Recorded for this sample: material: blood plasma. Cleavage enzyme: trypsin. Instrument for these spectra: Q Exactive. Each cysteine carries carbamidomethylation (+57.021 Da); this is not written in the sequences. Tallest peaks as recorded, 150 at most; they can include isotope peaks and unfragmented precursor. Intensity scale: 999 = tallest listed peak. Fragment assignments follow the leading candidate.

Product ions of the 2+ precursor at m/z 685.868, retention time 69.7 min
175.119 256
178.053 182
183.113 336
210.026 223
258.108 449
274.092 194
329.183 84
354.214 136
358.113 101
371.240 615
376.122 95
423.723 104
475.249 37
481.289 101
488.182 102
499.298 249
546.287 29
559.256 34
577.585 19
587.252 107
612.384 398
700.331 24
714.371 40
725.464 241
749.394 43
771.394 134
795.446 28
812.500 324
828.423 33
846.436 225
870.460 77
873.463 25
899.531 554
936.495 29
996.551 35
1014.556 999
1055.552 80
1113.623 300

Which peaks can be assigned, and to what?
175.119 y1+
258.108 b3+
354.214 y3-NH3+
371.240 y3+
481.289 y4-H2O+
499.298 y4+
612.384 y5+
725.464 y6+
812.500 y7+
899.531 y8+
996.551 y9-H2O+
1014.556 y9+
1113.623 y10+

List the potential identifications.
1) GAEVDSSLLQPVR, 0.99

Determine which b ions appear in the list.
b3.

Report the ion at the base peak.
m/z 1014.556, ion y9+, the last 9 residues (DSSLLQPVR), charge 1+.

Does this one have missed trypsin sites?
None.

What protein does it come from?
Fibronectin (LOC106593628, A0ABM3D587), residues 2454 to 2466 (shared; other genes: 2).